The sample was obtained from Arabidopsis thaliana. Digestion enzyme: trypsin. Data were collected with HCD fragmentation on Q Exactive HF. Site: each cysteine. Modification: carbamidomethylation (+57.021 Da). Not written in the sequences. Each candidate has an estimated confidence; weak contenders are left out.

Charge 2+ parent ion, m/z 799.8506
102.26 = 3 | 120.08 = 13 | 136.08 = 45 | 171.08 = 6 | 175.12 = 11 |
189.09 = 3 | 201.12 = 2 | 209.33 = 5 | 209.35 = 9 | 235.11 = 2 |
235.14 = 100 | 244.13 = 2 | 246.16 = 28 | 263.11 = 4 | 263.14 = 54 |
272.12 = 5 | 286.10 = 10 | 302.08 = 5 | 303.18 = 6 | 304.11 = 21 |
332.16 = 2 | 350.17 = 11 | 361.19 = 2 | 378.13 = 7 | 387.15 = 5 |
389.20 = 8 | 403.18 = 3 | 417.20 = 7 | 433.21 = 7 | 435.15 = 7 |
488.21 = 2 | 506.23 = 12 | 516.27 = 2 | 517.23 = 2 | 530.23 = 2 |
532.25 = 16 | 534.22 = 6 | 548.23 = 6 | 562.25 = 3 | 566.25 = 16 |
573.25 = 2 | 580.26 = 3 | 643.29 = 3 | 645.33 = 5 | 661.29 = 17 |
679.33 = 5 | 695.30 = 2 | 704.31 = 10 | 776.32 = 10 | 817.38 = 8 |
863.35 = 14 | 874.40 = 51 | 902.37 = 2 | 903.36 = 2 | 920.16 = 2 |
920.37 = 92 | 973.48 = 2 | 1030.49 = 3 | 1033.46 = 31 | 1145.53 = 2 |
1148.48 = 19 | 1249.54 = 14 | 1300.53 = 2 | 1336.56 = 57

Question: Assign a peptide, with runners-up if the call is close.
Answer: YVSTDIGSDEGNDAR
Estimated confidence: high, 99%

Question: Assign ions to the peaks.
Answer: Y immonium = 136.08, int ST-H2O = 171.08, y1 = 175.12, int ST = 189.09, a2 = 235.14, y2 = 246.16, b2 = 263.14, int STD-H2O = 286.10, int STD = 304.11, b3-H2O = 332.16, b3 = 350.17, y3 = 361.19, int VSTD = 403.18, int STDI = 417.20, b4-H2O = 433.21, y10^2 = 517.23, y5 = 532.25, b5-H2O = 548.23, b5 = 566.25, y6 = 661.29, b6 = 679.33, y7 = 776.32, y8 = 863.35, y9-H2O = 902.37, y9 = 920.37, y10 = 1033.46, y11 = 1148.48, y12 = 1249.54, y13 = 1336.56

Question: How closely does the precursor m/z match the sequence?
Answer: The error is +0.6 ppm relative to the theoretical m/z of 799.8501.

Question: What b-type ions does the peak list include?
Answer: b2, b3, b5 and b6.